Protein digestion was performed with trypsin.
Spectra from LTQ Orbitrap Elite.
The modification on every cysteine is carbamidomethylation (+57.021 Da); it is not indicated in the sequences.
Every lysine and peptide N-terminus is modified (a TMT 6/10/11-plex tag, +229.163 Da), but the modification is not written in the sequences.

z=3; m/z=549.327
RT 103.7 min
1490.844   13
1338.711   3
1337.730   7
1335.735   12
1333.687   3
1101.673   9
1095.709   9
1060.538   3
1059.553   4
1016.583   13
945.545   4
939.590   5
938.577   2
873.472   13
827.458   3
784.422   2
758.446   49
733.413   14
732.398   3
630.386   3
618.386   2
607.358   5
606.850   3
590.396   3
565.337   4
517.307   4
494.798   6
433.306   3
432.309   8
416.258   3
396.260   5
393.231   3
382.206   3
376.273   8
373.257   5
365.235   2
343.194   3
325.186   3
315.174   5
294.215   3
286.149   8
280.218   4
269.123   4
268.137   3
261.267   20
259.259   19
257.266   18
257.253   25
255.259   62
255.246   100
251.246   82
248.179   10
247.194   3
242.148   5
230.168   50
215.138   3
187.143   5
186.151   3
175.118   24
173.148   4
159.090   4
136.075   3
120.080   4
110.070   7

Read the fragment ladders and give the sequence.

The precursor m/z of 549.327 at charge 3+ translates to a neutral mass of 1644.959 Da.

Reading the y ions from the C-terminus, with water plus a proton (19.018) as the start:
y1 175.118: +156.100 = R
y3 416.258: +241.140 = tentatively L/I + Q, order unknown
y4 517.307: +101.049 = T
y5 630.386: +113.079 = L/I
y ion 758.446: +128.060 = tentatively Q, or A + G, order unknown
y ion 873.472: +115.026 = a gap consistent with D
y ion 1059.553: +186.081 = W
From the final y ion to the full peptide (MH+): 586.41 = K(+229.16) with the terminal +229.16

The b ladder begins at 1.007 (a proton) and is read from the N-terminus:
b ion 945.545: +944.538 = a stretch that the mass alone does not identify
b ion 1016.583: +71.038 = A

Between the cleavages of b 945.545 and y 758.446, by the precursor mass: 57.02 = G

Result: KW<gap 115.026>GALT<gap 241.140>R, incomplete where a mass is shown. Each L may be isoleucine.

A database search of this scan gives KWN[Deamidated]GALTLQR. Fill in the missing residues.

Gap 115.026 -> N[Deamidated] (115.027)
Gap 241.140 -> LQ (241.143)
Whole peptide: calculated 1644.972 Da, measured 1644.959.

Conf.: 99%
Annotation:
  230.17 cleaved tag
  758.45 y7+
  175.12 y1+
  1016.58 b5+
  873.47 y8+
  286.15 y2-NH3+
  159.09 imm(W)
  945.55 b4+
  565.34 b6++
  1059.55 y9+
  517.31 y4+
  416.26 y3+
  294.22 b1++
  606.85 b7-H2O++
  630.39 y5+